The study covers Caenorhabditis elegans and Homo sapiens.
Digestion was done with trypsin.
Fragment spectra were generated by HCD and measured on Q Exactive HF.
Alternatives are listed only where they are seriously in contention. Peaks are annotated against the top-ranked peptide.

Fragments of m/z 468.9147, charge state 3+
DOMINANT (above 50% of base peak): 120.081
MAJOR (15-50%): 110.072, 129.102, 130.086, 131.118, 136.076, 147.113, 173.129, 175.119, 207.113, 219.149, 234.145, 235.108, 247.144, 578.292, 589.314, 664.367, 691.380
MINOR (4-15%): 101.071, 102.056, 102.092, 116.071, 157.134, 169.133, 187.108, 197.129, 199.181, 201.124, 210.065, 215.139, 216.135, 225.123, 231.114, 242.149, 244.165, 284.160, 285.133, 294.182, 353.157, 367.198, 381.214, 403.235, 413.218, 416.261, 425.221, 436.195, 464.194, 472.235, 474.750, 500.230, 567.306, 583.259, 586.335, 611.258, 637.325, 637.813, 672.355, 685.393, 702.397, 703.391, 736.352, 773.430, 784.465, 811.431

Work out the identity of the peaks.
[(101.07, "Imm-Q"), (110.07, "Imm-H"), (120.08, "Imm-F"), (129.10, "y1-18"), (130.09, "y1-17"), (147.11, "y1"), (216.14, "y2-18"), (225.12, "b2-17"), (234.15, "y2"), (242.15, "b2"), (284.16, "y5^2"), (353.16, "internal-TNH"), (381.21, "y3"), (474.75, "y8^2"), (637.33, "y11-18^2"), (637.81, "y11-17^2"), (664.37, "y6"), (811.43, "y7")]

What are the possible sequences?
LQTNHFPVSFSK, very high, 99%

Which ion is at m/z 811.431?
m/z 811.431: y7, the last 7 residues (FPVSFSK), charge 1+.

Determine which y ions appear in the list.
y1, y2, y3, y5, y6, y7 and y8.

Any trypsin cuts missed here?
No, none.

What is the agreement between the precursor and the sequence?
Theory gives m/z 468.9139; the error is then +1.8 ppm.